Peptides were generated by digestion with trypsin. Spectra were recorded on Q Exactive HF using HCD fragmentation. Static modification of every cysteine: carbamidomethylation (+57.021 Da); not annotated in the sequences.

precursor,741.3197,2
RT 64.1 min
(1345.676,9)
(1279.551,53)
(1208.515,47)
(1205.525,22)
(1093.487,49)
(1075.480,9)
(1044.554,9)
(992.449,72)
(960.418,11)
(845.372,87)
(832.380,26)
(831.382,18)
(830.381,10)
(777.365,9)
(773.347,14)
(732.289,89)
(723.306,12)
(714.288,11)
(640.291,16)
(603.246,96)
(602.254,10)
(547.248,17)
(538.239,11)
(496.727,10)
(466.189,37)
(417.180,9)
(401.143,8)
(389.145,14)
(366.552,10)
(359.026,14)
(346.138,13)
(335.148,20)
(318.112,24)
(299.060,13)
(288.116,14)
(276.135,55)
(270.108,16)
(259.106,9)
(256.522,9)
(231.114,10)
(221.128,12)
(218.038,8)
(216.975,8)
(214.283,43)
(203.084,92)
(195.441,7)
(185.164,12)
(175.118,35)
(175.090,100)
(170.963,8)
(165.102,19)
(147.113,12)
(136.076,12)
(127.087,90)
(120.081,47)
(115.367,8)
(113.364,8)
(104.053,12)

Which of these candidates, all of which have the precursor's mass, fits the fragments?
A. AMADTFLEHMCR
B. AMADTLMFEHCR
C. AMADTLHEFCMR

Option A, AMADTFLEHMCR. In terms of matched b and y ions, the counts are 14 for A, 11 for B and 11 for C.

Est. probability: 0.99
Marked peaks:
m/z 104.053: imm(M)
m/z 120.081: imm(F)
m/z 175.090: a2
m/z 175.118: y1
m/z 203.084: b2
m/z 270.108: int ADT-18
m/z 288.116: int ADT
m/z 318.112: int MAD
m/z 335.148: y2
m/z 389.145: b4
m/z 466.189: y3
m/z 496.727: y7^2
m/z 538.239: y8-18^2
m/z 547.248: y8^2
m/z 603.246: y4
m/z 732.289: y5
m/z 845.372: y6
m/z 992.449: y7
m/z 1075.480: y8-18
m/z 1093.487: y8
m/z 1208.515: y9
m/z 1279.551: y10